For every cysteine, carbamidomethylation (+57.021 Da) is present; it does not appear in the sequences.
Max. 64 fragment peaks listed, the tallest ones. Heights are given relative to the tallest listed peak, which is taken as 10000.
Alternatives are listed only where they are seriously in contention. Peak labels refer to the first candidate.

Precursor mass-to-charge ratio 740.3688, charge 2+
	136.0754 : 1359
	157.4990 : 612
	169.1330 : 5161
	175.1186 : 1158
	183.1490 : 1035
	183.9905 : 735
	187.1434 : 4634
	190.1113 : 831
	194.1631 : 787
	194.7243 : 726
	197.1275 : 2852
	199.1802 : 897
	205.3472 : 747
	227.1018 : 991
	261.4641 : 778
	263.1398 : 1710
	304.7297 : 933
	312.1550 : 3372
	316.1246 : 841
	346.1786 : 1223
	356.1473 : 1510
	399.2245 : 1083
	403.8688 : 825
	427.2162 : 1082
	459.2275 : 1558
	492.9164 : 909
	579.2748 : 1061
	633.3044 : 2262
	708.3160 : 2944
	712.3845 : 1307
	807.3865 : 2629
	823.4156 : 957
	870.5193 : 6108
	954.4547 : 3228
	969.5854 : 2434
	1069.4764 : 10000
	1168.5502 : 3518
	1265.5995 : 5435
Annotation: 175.1186 is y_1 | 187.1434 is a_2 | 197.1275 is b_2-H2O | 312.1550 is int PVD | 459.2275 is int PVDF | 579.2748 is y_4 | 633.3044 is y_10++ | 708.3160 is y_5 | 807.3865 is y_6 | 954.4547 is y_7 | 1069.4764 is y_8 | 1168.5502 is y_9 | 1265.5995 is y_10
Assignment: TLPVDFVECLMR
Estimated confidence: firm, 99%
Mods: only the fixed ones; Molecular formula: C65H106N16O19S2; Theoretical neutral mass: 1478.7262 Da; Intensity explained: 56%; Bonds covered: 8 of 11; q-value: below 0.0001; Precursor neutral mass: 1478.723 Da; Stretches of unproven order: T1-L2, C9-M11

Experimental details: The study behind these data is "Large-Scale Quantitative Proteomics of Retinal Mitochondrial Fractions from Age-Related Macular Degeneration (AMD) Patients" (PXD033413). Sample from Homo sapiens. The sample: material: retinal pigment epithelium, organelle-enriched fraction; clinical group: early AMD (Minnesota Grading System stage 2). The digestion used trypsin. MS/MS acquired on Orbitrap Fusion Lumos.